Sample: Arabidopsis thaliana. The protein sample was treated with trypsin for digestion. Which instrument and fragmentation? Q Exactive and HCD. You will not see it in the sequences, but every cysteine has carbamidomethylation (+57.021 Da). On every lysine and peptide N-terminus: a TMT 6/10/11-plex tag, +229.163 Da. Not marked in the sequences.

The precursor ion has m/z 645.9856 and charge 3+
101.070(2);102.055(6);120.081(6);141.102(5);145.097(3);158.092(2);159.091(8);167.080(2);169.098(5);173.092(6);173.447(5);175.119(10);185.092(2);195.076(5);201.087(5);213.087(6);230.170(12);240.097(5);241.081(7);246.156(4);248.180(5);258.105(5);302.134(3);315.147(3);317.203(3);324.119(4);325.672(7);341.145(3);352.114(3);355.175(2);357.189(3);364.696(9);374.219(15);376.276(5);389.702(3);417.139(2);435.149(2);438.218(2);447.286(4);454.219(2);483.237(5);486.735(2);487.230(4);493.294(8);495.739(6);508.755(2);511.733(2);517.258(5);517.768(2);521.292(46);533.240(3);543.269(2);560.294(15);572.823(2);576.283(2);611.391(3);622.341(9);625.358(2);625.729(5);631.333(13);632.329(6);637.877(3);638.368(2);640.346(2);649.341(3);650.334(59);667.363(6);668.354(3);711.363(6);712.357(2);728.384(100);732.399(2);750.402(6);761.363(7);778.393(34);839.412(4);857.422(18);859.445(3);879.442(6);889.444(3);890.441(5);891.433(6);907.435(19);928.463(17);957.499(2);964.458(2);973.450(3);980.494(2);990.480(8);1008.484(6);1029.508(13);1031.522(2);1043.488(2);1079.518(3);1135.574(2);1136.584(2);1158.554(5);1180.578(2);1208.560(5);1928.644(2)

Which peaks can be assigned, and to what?
imm Q 101.070
imm E 102.055
imm F 120.081
int PA-28 141.102
int TA-28 145.097
y1-17 158.092
imm W 159.091
int PA 169.098
int TA 173.092
y1 175.119
int AE 201.087
intact tag 230.170
y2 246.156
int ETA 302.134
int WQ 315.147
b1 317.203
int PAW 355.175
y3-17 357.189
y6^2 364.696
b2 374.219
int PAWQ 483.237
a3 493.294
b3 521.292
y4-17 543.269
y4 560.294
a4 622.341
y5 631.333
b4-18 632.329
b4 650.334
y6-17 711.363
y6 728.384
a5 750.402
b5-17 761.363
b5 778.393
y7-18 839.412
y7 857.422
a6 879.442
b6 907.435
y8 928.463
a7 980.494
b7-18 990.480
b7 1008.484
y9 1029.508
b8 1079.518
y10 1158.554
b9 1208.560

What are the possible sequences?
SGFEQETAEPAWQAR
Probability: 99%